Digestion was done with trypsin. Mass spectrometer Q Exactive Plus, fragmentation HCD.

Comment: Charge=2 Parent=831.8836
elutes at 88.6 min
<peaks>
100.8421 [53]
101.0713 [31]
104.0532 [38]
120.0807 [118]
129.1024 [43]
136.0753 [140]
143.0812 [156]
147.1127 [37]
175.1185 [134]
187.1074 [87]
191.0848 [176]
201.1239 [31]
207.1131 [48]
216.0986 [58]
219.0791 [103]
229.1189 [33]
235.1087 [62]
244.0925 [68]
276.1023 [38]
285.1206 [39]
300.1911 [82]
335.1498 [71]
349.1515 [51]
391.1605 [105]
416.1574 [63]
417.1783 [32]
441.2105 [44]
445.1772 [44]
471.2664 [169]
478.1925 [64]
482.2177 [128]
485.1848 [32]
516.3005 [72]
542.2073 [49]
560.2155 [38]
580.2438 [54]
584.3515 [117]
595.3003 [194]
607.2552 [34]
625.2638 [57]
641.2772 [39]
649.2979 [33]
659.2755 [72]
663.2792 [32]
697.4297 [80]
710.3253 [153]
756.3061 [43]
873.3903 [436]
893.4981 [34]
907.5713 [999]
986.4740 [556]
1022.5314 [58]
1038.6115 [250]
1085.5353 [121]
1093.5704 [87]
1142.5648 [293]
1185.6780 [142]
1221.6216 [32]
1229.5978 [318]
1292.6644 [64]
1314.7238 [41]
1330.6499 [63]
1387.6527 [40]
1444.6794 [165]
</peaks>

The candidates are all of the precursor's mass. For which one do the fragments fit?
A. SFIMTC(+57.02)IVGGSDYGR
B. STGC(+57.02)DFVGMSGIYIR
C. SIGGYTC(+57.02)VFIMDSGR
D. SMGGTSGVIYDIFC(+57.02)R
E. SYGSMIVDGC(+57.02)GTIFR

Answer D: SMGGTSGVIYDIFC(+57.02)R.

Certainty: very high
Peak identities: 175.12: y1 +R | 335.15: y2 +C(+57.02) | 482.22: y3 +F | 595.30: y4 +I | 710.33: y5 +D | 873.39: y6 +Y | 986.47: y7 +I | 1085.54: y8 +V | 1142.56: y9 +G | 1229.60: y10 +S | 1330.65: y11 +T | 1387.65: y12 +G | 1444.68: y13 +G | 219.08: b2 +SM | 276.10: b3 +G | 416.16: b5-H2O | 560.22: b7-H2O | 659.28: b8-H2O | 191.08: a2 | 201.12: int. DI-CO | 216.10: int. GGT | 229.12: int. DI | 104.05: immonium M | 120.08: immonium F | 136.08: immonium Y
Looks chimeric with: YANEFMPIILPQAR/2 at m/z 831.94, with 235.11: b2 | 349.15: b3 | 471.27: y4 | 478.19: b4 | 584.35: y5 | 625.26: b5 | 697.43: y6 | 907.57: y8 | 1038.61: y9 | 1185.68: y10 | 1314.72: y11